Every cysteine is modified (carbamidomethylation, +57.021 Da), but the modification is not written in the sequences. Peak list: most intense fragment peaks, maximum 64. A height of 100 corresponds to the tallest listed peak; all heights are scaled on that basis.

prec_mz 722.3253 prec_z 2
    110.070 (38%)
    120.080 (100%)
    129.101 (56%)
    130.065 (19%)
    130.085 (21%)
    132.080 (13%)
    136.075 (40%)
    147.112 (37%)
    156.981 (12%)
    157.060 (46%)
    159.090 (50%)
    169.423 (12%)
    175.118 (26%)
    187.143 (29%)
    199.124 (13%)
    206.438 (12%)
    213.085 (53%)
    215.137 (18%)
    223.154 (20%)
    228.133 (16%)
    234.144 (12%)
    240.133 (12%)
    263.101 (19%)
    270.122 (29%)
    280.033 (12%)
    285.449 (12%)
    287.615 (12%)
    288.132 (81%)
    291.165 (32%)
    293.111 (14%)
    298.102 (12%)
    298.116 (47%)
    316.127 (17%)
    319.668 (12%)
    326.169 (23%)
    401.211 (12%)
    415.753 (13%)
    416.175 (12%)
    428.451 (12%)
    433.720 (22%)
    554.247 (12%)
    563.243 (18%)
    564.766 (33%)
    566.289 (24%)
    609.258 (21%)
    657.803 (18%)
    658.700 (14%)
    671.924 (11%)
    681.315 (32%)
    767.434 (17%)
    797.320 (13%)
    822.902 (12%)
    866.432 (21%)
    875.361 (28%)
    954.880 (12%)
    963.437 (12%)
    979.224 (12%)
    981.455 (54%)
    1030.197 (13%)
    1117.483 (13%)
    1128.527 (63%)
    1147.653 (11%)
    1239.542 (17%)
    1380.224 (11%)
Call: EWFDGKDFQGSK
Posterior probability: 0.90
Calculated mass: 1442.6466 Da
Backbone bonds with an ion: 9 of 11
Protein's organism: Homo sapiens
Precursor neutral mass: 1442.636 Da
Order taken from the database: G5-K6, F8-Q9
Explained peaks: 120.08: F immonium; 129.10: y_1-H2O; 130.09: y_1-NH3; 147.11: y_1; 159.09: W immonium; 234.14: y_2; 263.10: int(FD); 288.13: a_2; 291.17: y_3; 298.12: b_2-H2O; 316.13: b_2; 401.21: y_4-H2O; 416.18: int(DGKD); 433.72: y_8²⁺; 564.77: y_10²⁺; 566.29: y_5; 657.80: y_11²⁺; 681.32: y_6; 866.43: y_8; 981.46: y_9; 1128.53: y_10

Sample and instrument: Taxonomy: Homo sapiens. Conditions of this sample: clinical group: histologically normal; time: adult; material: ovary; extract: SDS-PAGE gel protein fractionation; method: gel fractionation, LTQ Orbitrap Elite; fraction: 10. How were the ions fragmented? By HCD.